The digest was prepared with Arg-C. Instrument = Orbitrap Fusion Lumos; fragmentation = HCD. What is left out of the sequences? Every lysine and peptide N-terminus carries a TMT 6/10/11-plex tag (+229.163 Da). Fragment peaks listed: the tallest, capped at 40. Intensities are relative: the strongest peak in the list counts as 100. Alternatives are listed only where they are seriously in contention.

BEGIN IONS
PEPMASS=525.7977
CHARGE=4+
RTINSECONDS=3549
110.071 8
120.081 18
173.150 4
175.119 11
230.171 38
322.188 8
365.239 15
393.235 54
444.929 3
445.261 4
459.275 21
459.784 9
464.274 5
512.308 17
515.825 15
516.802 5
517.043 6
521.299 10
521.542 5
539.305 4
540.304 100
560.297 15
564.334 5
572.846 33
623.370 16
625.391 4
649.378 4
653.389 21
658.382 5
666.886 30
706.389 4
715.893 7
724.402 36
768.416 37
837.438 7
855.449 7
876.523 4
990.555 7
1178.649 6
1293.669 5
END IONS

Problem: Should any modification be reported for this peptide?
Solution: Negative.

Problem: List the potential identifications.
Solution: YFIDSTNLKTHFR (confident, 99%)

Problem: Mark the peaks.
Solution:
- imm. H, 110.071
- imm. F, 120.081
- y1, 175.119
- whole tag, 230.171
- y2, 322.188
- a1, 365.239
- b1, 393.235
- y9³⁺, 444.929
- y9³⁺+i, 445.261
- a2, 512.308
- y6²⁺, 515.825
- p-H2O⁴⁺, 521.299
- p-NH3⁴⁺, 521.542
- b2, 540.304
- y4, 560.297
- y7-NH3²⁺, 564.334
- y7²⁺, 572.846
- y8²⁺, 623.370
- a3, 625.391
- b3, 653.389
- y9²⁺, 666.886
- y10-NH3²⁺, 715.893
- y10²⁺, 724.402
- b4, 768.416
- b5-H2O, 837.438
- b5, 855.449

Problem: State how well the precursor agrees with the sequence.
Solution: That is an error of +2.3 ppm, since the calculated m/z is 525.7965.

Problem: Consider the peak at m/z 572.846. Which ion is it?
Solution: At m/z 572.846 the ion is y7²⁺, which denotes the last 7 residues (NLKTHFR), charge 2+.

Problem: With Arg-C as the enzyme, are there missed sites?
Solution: None were missed.